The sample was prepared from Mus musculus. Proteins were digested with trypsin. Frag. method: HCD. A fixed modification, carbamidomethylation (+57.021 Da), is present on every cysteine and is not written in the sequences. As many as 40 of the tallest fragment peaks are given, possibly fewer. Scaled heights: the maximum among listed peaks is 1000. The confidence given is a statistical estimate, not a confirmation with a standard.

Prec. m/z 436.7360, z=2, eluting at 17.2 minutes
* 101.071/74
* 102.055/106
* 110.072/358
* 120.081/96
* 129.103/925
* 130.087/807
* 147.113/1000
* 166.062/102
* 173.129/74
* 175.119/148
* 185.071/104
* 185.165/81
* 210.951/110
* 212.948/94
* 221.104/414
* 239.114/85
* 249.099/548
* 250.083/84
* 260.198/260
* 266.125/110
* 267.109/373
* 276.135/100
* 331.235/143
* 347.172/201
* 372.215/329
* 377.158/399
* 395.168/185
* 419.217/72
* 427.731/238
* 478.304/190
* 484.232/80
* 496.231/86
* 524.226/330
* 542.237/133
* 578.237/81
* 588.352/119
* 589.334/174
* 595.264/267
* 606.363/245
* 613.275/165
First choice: EHQFALK
Match confidence: 0.99
Chemical formula: C40H61N11O11
Precursor mass error: +2.6 ppm
Bonds covered: 6 of 6
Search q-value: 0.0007
Termini: one end was not made by the enzyme
Peak identities: 147.113 -> y1 | 129.103 -> y1-H2O | 130.087 -> y1-NH3 | 249.099 -> b2-H2O | 377.158 -> b3-H2O | 267.109 -> b2 | 110.072 -> immonium H | 524.226 -> b4-H2O | 372.215 -> y6++ | 595.264 -> b5-H2O | 260.198 -> y2 | 606.363 -> y5 | 427.731 -> parent-H2O++ | 347.172 -> int QFA | 478.304 -> y4 | 395.168 -> b3 | 589.334 -> y5-NH3 | 613.275 -> b5 | 331.235 -> y3 | 542.237 -> b4 | 266.125 -> int HQ | 102.055 -> a1 | 276.135 -> int QF | 120.081 -> immonium F | 239.114 -> a2 | 484.232 -> int HQFA | 101.071 -> immonium Q